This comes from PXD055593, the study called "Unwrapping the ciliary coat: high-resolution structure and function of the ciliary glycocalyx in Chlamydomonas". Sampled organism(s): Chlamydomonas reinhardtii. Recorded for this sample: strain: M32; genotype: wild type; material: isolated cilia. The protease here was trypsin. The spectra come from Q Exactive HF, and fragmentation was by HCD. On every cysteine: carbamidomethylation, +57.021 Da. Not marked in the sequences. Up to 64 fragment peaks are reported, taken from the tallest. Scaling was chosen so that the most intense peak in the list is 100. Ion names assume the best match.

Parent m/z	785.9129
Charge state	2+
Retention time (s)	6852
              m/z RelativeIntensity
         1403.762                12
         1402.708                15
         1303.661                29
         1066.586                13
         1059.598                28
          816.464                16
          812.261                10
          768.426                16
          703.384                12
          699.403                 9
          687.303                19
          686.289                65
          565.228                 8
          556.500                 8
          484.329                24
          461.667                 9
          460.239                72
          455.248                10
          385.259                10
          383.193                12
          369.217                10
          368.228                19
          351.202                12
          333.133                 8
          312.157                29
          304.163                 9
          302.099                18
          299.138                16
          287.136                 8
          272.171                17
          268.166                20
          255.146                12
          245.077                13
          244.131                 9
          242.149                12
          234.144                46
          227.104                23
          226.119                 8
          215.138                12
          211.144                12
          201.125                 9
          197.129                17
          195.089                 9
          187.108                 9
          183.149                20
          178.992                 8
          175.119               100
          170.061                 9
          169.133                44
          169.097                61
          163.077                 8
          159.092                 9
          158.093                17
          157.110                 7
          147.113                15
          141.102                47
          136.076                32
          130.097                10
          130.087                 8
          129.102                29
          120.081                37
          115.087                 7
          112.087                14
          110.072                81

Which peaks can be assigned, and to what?
175.119	y1+
304.163	y2+
703.384	y6+
816.464	y7+
1059.598	y10+
1303.661	y12+
1402.708	y13+
169.097	b2+
268.166	b3+
383.193	b4+
157.110	y1-H2O+
158.093	y1-NH3+
287.136	y2-NH3+
141.102	a2+
226.119	int(GSV-H2O)
244.131	int(GSV)
302.099	int(DEG)
312.157	int(PVD)
112.087	Imm-R-NH3

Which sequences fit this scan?
APVDEGSVLSQALER - firm